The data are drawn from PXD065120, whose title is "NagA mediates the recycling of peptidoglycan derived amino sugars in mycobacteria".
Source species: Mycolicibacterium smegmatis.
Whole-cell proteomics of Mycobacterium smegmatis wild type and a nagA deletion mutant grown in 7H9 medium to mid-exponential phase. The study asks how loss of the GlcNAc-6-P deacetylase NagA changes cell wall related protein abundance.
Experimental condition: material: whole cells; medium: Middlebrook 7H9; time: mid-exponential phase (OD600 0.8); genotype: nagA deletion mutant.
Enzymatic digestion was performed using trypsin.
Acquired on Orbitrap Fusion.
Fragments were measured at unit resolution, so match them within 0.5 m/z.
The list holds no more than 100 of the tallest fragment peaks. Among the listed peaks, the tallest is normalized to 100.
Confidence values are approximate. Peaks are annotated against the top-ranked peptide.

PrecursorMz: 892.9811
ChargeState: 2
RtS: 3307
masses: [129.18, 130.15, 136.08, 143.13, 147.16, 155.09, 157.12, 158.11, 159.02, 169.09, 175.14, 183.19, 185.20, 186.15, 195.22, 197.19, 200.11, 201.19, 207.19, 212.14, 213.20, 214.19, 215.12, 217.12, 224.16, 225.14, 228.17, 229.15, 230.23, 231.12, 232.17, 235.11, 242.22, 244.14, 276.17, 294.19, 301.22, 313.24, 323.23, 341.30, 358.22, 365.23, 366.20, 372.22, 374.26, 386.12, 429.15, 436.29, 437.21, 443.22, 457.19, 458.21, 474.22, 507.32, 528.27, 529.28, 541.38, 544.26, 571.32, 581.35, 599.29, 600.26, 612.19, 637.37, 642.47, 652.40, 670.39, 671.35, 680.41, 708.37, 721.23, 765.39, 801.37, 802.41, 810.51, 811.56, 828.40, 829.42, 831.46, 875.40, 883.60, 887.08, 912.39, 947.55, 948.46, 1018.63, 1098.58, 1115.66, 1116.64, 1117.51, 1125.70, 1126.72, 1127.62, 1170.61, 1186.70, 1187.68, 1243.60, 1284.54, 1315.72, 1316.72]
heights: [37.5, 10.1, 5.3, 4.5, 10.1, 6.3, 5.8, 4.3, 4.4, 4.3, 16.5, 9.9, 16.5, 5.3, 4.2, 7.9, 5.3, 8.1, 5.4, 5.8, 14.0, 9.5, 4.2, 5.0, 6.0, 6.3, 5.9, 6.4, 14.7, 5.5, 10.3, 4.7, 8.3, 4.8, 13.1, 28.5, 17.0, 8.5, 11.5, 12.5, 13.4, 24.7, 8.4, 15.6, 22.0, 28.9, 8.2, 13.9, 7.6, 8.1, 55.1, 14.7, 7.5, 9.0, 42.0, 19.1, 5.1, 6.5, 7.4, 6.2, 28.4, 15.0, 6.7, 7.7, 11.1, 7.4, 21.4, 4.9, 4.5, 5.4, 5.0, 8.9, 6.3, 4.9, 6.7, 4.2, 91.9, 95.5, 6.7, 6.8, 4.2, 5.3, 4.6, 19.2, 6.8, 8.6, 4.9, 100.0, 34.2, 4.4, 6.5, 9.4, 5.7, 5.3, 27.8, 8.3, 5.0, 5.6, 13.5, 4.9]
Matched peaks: 175.14: y1, 374.26: y3, 947.55: y8, 1018.63: y9, 1115.66: y10, 1186.70: y11, 1315.72: y12, 829.42: y15^2, 242.22: b2, 341.30: b3, 599.29: b5, 670.39: b6, 157.12: y1-H2O, 1098.58: y10-NH3, 224.16: b2-H2O, 225.14: b2-NH3, 323.23: b3-H2O, 581.35: b5-H2O, 652.40: b6-H2O, 313.24: a3, 571.32: a5, 642.47: a6, 810.51: a8, 600.26: b5 iso1, 671.35: b6 iso1, 948.46: y8 iso1, 1116.64: y10 iso1, 1187.68: y11 iso1, 1316.72: y12 iso1
Interpretation: KLVEEAPAPFLTDAQR
How sure: very high
Mods: none; Precursor mass error: +0.4 ppm; Explained intensity: 40%; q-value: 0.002; Precursor neutral mass: 1783.948 Da; Specificity: one end was not made by the enzyme; Order not shown by the fragments: P9-D13, A14-Q15